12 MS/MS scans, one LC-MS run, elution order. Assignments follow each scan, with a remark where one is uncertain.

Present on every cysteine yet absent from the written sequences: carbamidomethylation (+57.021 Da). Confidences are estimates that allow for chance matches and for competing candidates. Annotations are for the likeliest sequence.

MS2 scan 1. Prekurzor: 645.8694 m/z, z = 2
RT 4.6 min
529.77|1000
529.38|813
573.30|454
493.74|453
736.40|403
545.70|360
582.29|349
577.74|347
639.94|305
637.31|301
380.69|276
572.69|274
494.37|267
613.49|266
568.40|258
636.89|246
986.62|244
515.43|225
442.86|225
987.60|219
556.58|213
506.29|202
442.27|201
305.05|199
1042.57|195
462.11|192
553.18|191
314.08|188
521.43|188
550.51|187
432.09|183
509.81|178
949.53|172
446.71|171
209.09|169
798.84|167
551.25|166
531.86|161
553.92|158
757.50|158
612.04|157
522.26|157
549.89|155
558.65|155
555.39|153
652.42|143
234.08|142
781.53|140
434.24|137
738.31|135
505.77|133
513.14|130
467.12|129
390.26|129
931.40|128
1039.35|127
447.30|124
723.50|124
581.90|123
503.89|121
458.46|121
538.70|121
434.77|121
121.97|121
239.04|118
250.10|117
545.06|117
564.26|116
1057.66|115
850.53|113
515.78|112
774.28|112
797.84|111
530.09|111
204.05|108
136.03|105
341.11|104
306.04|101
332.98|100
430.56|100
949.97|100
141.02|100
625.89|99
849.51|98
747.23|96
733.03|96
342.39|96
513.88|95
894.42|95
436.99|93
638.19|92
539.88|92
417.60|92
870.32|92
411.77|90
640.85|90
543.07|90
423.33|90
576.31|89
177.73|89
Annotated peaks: 234.08 [y2]; 305.05 [y3]; 442.27 [y4]; 555.39 [y5]; 781.53 [y7]; 949.53 [y9]; 342.39 [b3]; 736.40 [b7]; 849.51 [b8]; 986.62 [b9]; 493.74 [b9++]; 1057.66 [b10]; 529.77 [b10++]; 573.30 [b11++]; 636.89 [prec-H2O++]
Suggested sequence: GKRPAPEIHASK
P(correct): 0.99
Also possible: -
Cleavages seen: 7 of 11
Organism: Nitrosopumilus maritimus
Order not shown by the fragments: G1-R3, P4-A5, P6-E7

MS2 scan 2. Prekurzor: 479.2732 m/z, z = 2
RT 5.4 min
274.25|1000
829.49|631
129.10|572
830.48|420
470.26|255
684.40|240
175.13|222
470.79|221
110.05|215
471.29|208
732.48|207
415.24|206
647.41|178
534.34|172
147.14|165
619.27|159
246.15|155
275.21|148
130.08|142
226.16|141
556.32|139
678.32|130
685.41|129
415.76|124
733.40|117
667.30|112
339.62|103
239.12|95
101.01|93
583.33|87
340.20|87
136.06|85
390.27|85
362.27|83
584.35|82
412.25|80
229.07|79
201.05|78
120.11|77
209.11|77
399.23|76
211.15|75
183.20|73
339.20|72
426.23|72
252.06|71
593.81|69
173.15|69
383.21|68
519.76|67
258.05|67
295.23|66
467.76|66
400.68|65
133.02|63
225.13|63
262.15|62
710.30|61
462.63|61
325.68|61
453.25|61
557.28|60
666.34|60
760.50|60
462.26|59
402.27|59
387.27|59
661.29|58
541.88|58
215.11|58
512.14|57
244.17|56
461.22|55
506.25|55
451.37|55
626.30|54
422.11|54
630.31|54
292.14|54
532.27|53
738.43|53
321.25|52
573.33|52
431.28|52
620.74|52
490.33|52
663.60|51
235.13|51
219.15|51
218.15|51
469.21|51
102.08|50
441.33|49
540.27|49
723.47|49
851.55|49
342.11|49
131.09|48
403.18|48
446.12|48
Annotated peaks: 175.13 [y1]; 274.25 [y2]; 490.33 [y4]; 619.27 [y5]; 732.48 [y6]; 829.49 [y7]; 415.24 [y7++]; 226.16 [b2]; 339.20 [b3]; 684.40 [b6]; 209.11 [b2-NH3]; 321.25 [b3-H2O]; 451.37 [b4-NH3]; 666.34 [b6-H2O]; 667.30 [b6-NH3]; 470.26 [prec-H2O++]; 685.41 [b6 13C]; 733.40 [y6 13C]; 830.48 [y7 13C]
Suggested sequence: KPLETDVR
P(correct): 0.99
Also possible: -
Cleavages seen: 6 of 7
Organism: Nitrosopumilus maritimus
Order not shown by the fragments: T5-D6

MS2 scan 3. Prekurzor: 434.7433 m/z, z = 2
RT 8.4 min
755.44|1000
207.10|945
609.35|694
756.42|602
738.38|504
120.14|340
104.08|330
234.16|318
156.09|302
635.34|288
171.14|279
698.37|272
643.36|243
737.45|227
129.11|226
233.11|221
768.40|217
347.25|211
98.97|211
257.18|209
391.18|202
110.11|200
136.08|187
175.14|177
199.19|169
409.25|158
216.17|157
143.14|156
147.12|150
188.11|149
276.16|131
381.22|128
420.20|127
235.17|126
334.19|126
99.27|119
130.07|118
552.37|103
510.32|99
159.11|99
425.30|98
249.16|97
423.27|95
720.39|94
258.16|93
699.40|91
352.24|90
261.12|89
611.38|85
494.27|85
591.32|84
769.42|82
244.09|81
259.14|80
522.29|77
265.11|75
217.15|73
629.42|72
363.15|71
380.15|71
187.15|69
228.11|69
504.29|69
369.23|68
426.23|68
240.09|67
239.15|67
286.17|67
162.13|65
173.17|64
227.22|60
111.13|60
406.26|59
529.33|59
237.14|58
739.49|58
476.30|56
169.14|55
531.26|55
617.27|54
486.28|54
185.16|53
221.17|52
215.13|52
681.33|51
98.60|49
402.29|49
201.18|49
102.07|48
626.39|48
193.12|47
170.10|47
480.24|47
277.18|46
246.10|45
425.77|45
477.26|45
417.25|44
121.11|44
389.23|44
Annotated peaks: 147.12 [y1]; 234.16 [y2]; 347.25 [y3]; 510.32 [y4]; 611.38 [y5]; 698.37 [y6]; 755.44 [y7]; 171.14 [b2]; 258.16 [b3]; 522.29 [b5]; 635.34 [b6]; 129.11 [y1-H2O]; 216.17 [y2-H2O]; 681.33 [y6-NH3]; 738.38 [y7-NH3]; 240.09 [b3-H2O]; 504.29 [b5-H2O]; 617.27 [b6-H2O]; 143.14 [a2]; 136.08 [imm Y]; 699.40 [y6 13C]; 739.49 [y7-NH3 13C]; 756.42 [y7 13C]
Suggested sequence: IGSTYISK
P(correct): 0.99
Also possible: -
Cleavages seen: 7 of 7
Organism: Nitrosopumilus maritimus
Order not shown by the fragments: none

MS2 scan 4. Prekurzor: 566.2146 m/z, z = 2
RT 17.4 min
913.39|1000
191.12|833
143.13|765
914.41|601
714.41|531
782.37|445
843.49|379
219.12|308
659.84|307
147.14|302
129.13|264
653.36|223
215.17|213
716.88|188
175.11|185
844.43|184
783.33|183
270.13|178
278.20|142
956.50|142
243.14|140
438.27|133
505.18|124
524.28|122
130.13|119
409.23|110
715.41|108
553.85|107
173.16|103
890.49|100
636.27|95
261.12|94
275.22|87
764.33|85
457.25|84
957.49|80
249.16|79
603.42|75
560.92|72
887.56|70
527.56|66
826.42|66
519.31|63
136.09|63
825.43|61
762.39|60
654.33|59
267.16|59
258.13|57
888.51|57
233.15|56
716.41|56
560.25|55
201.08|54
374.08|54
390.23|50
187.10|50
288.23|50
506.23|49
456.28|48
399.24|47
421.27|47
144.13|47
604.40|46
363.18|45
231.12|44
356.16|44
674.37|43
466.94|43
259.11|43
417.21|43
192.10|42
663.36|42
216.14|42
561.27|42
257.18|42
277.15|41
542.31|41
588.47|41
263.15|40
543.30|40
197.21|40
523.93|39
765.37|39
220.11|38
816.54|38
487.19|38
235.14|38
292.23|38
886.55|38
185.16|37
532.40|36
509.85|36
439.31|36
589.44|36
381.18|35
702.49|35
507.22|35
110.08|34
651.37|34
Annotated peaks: 147.14 [y1]; 278.20 [y2]; 409.23 [y3]; 524.28 [y4]; 653.36 [y5]; 782.37 [y6]; 913.39 [y7]; 457.25 [y7++]; 219.12 [b2]; 129.13 [y1-H2O]; 261.12 [y2-NH3]; 636.27 [y5-NH3]; 764.33 [y6-H2O]; 201.08 [b2-H2O]; 191.12 [a2]; 654.33 [y5 13C]; 783.33 [y6 13C]; 914.41 [y7 13C]
Suggested sequence: SMMEEDMMK
P(correct): 0.99
Also possible: -
Cleavages seen: 7 of 8
Organism: Nitrosopumilus maritimus
Order not shown by the fragments: S1-M2

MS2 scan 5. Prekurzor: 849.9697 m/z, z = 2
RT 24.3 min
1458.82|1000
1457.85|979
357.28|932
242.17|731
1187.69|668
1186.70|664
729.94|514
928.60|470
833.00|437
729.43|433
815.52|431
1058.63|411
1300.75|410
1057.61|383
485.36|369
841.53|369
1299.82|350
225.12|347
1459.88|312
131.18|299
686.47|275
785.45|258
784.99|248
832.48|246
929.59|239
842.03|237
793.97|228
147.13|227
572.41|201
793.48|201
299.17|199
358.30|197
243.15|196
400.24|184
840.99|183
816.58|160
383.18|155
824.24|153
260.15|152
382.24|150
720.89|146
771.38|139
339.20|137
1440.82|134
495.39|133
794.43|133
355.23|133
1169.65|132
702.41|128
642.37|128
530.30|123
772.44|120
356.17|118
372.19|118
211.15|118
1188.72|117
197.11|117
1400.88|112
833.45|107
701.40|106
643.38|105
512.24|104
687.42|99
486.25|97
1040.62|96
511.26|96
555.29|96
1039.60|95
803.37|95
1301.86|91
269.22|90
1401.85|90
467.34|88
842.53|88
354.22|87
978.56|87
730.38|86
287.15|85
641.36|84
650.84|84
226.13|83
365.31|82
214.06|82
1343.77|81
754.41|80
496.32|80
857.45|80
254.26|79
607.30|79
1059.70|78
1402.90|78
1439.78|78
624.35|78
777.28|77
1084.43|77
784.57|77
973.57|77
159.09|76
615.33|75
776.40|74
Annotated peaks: 147.13 [y1]; 260.15 [y2]; 357.28 [y3]; 485.36 [y4]; 572.41 [y5]; 686.47 [y6]; 815.52 [y7]; 928.60 [y8]; 1057.61 [y9]; 1186.70 [y10]; 1299.82 [y11]; 1400.88 [y12]; 1457.85 [y13]; 729.43 [y13++]; 793.48 [y14++]; 242.17 [b2]; 299.17 [b3]; 400.24 [b4]; 642.37 [b6]; 771.38 [b7]; 339.20 [y3-H2O]; 467.34 [y4-H2O]; 1039.60 [y9-H2O]; 1040.62 [y9-NH3]; 1169.65 [y10-NH3]; 1440.82 [y13-NH3]; 784.57 [y14-H2O++]; 225.12 [b2-NH3]; 382.24 [b4-H2O]; 383.18 [b4-NH3]; 495.39 [b5-H2O]; 624.35 [b6-H2O]; 754.41 [b7-NH3]; 372.19 [a4]; 840.99 [prec-H2O++]; 358.30 [y3 13C]; 486.25 [y4 13C]; 687.42 [y6 13C]; 816.58 [y7 13C]; 929.59 [y8 13C]; 1401.85 [y12 13C]; 1458.82 [y13 13C]
Suggested sequence: LQGTLEEIENSKPLK
P(correct): 0.99
Also possible: -
Cleavages seen: 14 of 14
Organism: Nitrosopumilus maritimus
Order not shown by the fragments: none

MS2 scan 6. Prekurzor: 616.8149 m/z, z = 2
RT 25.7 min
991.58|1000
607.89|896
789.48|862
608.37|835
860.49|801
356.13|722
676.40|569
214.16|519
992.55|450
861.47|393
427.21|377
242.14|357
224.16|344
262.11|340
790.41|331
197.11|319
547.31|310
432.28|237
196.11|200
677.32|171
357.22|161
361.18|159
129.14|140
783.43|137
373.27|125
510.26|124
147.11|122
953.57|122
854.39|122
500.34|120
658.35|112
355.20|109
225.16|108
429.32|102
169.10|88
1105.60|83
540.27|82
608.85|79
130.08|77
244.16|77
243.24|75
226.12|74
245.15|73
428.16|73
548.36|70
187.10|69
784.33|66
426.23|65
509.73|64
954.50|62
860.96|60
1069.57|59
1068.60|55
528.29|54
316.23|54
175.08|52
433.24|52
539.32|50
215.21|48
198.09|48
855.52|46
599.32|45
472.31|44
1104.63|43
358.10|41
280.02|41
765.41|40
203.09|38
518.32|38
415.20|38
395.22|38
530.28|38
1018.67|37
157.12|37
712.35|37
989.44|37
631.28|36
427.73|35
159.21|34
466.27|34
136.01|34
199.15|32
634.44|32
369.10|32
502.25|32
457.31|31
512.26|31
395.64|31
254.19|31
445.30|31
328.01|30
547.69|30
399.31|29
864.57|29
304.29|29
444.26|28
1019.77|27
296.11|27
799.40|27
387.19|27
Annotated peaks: 147.11 [y1]; 262.11 [y2]; 361.18 [y3]; 432.28 [y4]; 547.31 [y5]; 676.40 [y6]; 789.48 [y7]; 860.49 [y8]; 991.58 [y9]; 1104.63 [y10]; 242.14 [b2]; 373.27 [b3]; 444.26 [b4]; 129.14 [y1-H2O]; 244.16 [y2-H2O]; 530.28 [y5-NH3]; 658.35 [y6-H2O]; 224.16 [b2-H2O]; 355.20 [b3-H2O]; 356.13 [b3-NH3]; 426.23 [b4-H2O]; 427.21 [b4-NH3]; 539.32 [b5-H2O]; 540.27 [b5-NH3]; 783.43 [b7-H2O]; 854.39 [b8-H2O]; 953.57 [b9-H2O]; 1068.60 [b10-H2O]; 1069.57 [b10-NH3]; 214.16 [a2]; 607.89 [prec-H2O++]; 357.22 [b3-NH3 13C]; 433.24 [y4 13C]; 677.32 [y6 13C]; 790.41 [y7 13C]; 992.55 [y9 13C]
Suggested sequence: QLMALEDAVDK
P(correct): 0.99
Also possible: -
Cleavages seen: 10 of 10
Organism: Nitrosopumilus maritimus
Order not shown by the fragments: none

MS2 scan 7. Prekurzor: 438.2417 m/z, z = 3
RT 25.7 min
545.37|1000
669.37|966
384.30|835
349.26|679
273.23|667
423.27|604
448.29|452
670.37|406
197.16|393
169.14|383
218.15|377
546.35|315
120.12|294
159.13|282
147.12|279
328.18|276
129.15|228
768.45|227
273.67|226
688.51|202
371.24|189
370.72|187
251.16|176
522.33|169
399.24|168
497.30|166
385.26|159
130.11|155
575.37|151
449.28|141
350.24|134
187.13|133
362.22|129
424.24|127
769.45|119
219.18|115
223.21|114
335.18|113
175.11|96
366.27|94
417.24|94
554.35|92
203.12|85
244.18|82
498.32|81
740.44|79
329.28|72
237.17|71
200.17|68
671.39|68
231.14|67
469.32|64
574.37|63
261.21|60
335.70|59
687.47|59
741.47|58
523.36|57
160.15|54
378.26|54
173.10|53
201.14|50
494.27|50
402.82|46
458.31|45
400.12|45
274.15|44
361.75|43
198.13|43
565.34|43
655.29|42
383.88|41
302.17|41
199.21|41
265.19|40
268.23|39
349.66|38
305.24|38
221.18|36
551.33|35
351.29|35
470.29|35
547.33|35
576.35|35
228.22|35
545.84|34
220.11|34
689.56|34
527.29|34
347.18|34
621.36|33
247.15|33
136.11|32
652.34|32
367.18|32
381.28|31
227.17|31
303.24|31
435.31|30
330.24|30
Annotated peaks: 147.12 [y1]; 218.15 [y2]; 349.26 [y3]; 175.11 [y3++]; 448.29 [y4]; 545.37 [y5]; 273.23 [y5++]; 247.15 [b2]; 384.30 [b3]; 497.30 [b4]; 554.35 [b5]; 669.37 [b6]; 335.18 [b6++]; 768.45 [b7]; 129.15 [y1-H2O]; 366.27 [b3-H2O]; 120.12 [imm F]; 367.18 [b3-H2O 13C]; 385.26 [b3 13C]; 449.28 [y4 13C]; 670.37 [b6 13C]; 769.45 [b7 13C]
Suggested sequence: FVHIGDVPVMAK
P(correct): 0.99
Also possible: -
Cleavages seen: 10 of 11
Organism: Nitrosopumilus maritimus
Order not shown by the fragments: F1-V2

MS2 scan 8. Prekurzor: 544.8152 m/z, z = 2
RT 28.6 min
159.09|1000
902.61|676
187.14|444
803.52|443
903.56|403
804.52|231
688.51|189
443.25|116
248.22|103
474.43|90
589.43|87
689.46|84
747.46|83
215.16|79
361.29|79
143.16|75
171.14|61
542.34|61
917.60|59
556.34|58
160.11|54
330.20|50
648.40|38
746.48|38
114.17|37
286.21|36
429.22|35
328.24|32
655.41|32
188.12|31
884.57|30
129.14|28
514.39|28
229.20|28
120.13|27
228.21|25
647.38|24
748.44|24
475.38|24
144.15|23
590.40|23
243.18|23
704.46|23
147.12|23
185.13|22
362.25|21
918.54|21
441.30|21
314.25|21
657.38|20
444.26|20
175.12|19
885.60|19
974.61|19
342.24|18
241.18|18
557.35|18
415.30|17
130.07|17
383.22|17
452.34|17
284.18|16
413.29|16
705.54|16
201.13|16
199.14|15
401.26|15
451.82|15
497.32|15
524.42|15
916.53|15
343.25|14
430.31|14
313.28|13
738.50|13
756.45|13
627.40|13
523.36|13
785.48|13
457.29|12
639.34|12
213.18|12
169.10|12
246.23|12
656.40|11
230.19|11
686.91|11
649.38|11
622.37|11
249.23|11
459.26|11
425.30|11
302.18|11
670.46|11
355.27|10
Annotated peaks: 147.12 [y1]; 248.22 [y2]; 361.29 [y3]; 474.43 [y4]; 589.43 [y5]; 688.51 [y6]; 803.52 [y7]; 902.61 [y8]; 187.14 [b2]; 286.21 [b3]; 129.14 [y1-H2O]; 884.57 [y8-H2O]; 159.09 [a2]; 362.25 [y3 13C]; 475.38 [y4 13C]; 590.40 [y5 13C]; 689.46 [y6 13C]; 804.52 [y7 13C]; 903.56 [y8 13C]
Suggested sequence: SVVDVDLLTK
P(correct): 0.99
Also possible: -
Cleavages seen: 8 of 9
Organism: Nitrosopumilus maritimus
Order not shown by the fragments: S1-V2

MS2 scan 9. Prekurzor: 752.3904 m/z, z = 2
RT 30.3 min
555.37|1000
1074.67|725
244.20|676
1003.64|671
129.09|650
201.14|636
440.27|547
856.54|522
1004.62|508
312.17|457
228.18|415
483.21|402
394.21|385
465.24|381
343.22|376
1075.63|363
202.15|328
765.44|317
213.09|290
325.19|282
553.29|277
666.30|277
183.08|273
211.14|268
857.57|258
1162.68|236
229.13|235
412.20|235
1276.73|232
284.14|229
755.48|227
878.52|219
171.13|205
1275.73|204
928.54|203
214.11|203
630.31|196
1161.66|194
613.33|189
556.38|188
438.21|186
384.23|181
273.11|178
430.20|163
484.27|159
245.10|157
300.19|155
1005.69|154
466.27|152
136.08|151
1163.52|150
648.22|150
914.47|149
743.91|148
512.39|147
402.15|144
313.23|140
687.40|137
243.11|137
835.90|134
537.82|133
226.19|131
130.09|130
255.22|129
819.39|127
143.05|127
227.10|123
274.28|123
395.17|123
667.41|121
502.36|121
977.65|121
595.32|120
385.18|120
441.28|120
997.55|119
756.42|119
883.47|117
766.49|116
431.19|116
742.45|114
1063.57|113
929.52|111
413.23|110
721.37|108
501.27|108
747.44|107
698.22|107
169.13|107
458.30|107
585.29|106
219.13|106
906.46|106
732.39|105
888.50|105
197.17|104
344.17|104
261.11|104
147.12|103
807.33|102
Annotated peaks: 244.20 [y2]; 458.30 [y4]; 555.37 [y5]; 755.48 [y7]; 856.54 [y8]; 1003.64 [y9]; 502.36 [y9++]; 1074.67 [y10]; 537.82 [y10++]; 1161.66 [y11]; 1275.73 [y12]; 229.13 [b2]; 430.20 [b4]; 501.27 [b5]; 648.22 [b6]; 226.19 [y2-H2O]; 440.27 [y4-H2O]; 211.14 [b2-H2O]; 325.19 [b3-H2O]; 412.20 [b4-H2O]; 483.21 [b5-H2O]; 630.31 [b6-H2O]; 732.39 [b7-NH3]; 819.39 [b8-NH3]; 201.14 [a2]; 343.22 [b3 or y3]; 556.38 [y5 13C]; 756.42 [y7 13C]; 857.57 [y8 13C]; 1004.62 [y9 13C]; 1075.63 [y10 13C]
Suggested sequence: EVNSAFTSLPDVKP
P(correct): 0.99
Also possible: -
Cleavages seen: 9 of 13
Organism: Nitrosopumilus maritimus
Order not shown by the fragments: E1-V2, S8-L9, D11-V12, K13-P14

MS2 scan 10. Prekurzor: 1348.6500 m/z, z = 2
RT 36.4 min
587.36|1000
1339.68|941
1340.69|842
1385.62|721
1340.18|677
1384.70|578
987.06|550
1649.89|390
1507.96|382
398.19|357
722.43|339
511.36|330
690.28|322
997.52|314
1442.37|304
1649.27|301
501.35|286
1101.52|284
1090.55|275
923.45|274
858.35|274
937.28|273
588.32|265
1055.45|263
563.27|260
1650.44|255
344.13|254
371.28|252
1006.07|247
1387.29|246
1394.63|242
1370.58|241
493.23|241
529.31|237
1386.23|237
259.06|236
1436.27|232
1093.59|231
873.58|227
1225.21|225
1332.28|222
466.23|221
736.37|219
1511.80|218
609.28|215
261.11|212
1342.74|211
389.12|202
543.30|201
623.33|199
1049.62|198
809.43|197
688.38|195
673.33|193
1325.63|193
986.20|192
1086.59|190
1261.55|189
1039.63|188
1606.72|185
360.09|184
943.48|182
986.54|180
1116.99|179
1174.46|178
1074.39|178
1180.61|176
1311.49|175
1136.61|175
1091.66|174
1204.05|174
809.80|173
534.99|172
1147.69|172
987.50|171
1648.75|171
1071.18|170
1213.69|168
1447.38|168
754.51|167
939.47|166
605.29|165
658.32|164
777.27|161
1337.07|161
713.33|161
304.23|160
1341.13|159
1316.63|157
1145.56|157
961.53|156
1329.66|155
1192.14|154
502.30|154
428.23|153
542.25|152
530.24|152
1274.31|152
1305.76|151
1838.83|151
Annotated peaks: 261.11 [y2]; 389.12 [y3]; 587.36 [y5]; 688.38 [y6]; 858.35 [y8]; 1090.55 [y10]; 1147.69 [y11]; 722.43 [b5]; 1329.66 [b10]; 1606.72 [b13]; 1838.83 [b15]; 371.28 [y3-H2O]; 986.54 [b8-NH3]; 1311.49 [b10-H2O]; 939.47 [y17++ or b16-H2O++]; 1339.68 [prec-H2O++]; 588.32 [y5 13C]; 1091.66 [y10 13C]
Suggested sequence: ECYIRPLAYYGYGTMGLTPTQNK
P(correct): 0.99
Also possible: -
Cleavages seen: 9 of 22
Organism: Nitrosopumilus maritimus
Order not shown by the fragments: E1-R5, P6-Y10, G11-Y12, T14-M15, G16-L17, P19-T20, N22-K23

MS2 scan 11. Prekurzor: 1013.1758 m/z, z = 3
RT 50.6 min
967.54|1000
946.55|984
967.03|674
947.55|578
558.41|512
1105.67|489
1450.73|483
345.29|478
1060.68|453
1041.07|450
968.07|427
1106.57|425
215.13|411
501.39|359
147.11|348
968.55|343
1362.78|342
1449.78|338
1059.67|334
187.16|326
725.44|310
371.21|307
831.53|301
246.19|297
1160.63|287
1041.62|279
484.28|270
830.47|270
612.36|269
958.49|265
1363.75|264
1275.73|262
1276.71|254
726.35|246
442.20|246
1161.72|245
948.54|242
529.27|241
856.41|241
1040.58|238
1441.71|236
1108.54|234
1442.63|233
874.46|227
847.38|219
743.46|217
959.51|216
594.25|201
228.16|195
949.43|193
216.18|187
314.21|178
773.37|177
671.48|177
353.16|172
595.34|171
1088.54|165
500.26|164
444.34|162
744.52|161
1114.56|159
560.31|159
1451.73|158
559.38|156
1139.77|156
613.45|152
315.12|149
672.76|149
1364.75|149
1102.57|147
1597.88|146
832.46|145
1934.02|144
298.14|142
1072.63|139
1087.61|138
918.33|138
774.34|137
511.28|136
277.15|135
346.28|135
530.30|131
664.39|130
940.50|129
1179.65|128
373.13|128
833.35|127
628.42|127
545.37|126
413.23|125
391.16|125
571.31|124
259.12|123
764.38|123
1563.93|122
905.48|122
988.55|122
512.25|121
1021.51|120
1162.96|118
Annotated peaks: 147.11 [y1]; 246.19 [y2]; 345.29 [y3]; 444.34 [y4]; 501.39 [y5]; 558.41 [y6]; 671.48 [y7]; 831.53 [y8]; 946.55 [y9]; 1059.67 [y10]; 1160.63 [y11]; 1275.73 [y12]; 1362.78 [y13]; 1449.78 [y14]; 725.44 [y14++]; 967.03 [y19++]; 1040.58 [y20++]; 215.13 [b2]; 314.21 [b3]; 442.20 [b4]; 529.27 [b5]; 743.46 [b7]; 830.47 [b8]; 958.49 [b9]; 1105.67 [b10]; 1041.62 [y10-H2O]; 511.28 [b5-H2O]; 612.36 [b6-H2O]; 940.50 [b9-H2O]; 1087.61 [b10-H2O]; 1088.54 [b10-NH3]; 187.16 [a2]; 559.38 [y6 13C]; 832.46 [y8 13C]; 947.55 [y9 13C]; 1106.57 [b10 13C]; 1161.72 [y11 13C]; 1276.71 [y12 13C]; 1363.75 [y13 13C]
Suggested sequence: DVVQSTLSQFPGSELSSDTIDCLGGVVVK
P(correct): 0.99
Also possible: -
Cleavages seen: 22 of 28
Organism: Nitrosopumilus maritimus
Order not shown by the fragments: D1-V2, T6-L7, P11-L15

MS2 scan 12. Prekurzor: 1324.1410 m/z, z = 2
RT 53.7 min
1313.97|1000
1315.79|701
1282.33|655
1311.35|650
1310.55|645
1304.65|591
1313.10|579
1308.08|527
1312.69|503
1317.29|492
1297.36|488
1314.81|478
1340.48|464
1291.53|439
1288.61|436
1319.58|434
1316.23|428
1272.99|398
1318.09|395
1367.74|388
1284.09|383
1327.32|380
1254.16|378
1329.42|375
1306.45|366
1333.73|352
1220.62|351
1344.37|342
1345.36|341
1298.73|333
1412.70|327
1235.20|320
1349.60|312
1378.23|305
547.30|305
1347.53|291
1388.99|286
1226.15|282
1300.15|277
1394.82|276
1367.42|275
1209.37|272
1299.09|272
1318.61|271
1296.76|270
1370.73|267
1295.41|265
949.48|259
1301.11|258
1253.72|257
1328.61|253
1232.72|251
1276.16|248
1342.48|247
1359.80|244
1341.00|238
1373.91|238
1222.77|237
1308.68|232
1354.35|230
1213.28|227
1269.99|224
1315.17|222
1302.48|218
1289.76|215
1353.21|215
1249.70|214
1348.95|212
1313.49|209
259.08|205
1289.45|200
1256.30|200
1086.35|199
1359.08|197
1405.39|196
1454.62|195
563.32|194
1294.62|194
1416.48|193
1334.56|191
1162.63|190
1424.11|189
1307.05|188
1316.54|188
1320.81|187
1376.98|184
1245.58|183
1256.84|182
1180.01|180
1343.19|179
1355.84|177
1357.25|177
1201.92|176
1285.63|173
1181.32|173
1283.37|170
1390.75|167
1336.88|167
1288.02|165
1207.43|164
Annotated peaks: 949.48 [y9]; 1232.72 [y12]; 1302.48 [b12]; 1086.35 [b10-NH3]; 1285.63 [b12-NH3]
Suggested sequence: DSWQEIADTGAQIVAISNDGPFANK
P(correct): 0.60
Also possible: -

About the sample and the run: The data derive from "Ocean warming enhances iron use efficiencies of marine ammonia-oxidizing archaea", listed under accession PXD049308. The sample material stems from Nitrosopumilus maritimus SCM1. Experimental condition: strain: SCM1; material: whole cells; medium: trace metal clean medium with 1 mM ammonia. Digested with trypsin. The data come from Orbitrap Fusion. Fragment tolerance: 0.5 m/z.